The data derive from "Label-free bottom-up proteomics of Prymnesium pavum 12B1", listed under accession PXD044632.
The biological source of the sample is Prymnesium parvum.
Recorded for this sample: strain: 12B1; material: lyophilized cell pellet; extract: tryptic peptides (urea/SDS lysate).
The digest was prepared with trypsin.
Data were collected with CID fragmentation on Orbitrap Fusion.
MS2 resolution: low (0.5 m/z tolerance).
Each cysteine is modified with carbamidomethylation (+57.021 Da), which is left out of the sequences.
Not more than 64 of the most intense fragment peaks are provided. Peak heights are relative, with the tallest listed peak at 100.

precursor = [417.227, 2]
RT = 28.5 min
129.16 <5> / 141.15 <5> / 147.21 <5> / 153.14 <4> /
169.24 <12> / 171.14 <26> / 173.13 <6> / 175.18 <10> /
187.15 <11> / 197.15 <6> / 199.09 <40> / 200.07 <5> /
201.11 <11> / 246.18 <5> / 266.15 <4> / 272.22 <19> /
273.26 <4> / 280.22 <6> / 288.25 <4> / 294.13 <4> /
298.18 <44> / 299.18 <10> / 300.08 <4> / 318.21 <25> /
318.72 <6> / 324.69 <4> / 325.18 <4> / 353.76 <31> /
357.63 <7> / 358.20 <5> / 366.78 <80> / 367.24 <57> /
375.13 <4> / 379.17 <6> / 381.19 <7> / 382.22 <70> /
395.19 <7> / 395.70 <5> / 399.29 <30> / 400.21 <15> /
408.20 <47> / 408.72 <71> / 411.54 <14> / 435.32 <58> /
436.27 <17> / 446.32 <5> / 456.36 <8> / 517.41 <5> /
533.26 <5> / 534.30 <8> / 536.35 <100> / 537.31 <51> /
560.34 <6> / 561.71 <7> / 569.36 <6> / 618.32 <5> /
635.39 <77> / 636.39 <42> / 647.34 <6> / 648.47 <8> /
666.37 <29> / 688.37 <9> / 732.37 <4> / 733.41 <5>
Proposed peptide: TPVTYPR
Chance of being right: 99%
Runners-up: -
Protein match: Uncharacterized protein (AB1Y20_023636, A0AB34JEX7)
Location: 50-56
Peak assignments:
* 536.35 = y4
* 366.78 = y6++
* 635.39 = y5
* 408.72 = p-H2O++
* 435.32 = y3
* 298.18 = b3
* 636.39 = y5 isotope
* 199.09 = b2
* 399.29 = b4
* 171.14 = a2
* 318.21 = y5++
* 272.22 = y2
* 436.27 = y3 isotope
* 175.18 = y1
* 534.30 = a5
* 381.19 = b4-H2O
* 280.22 = b3-H2O
* 732.37 = y6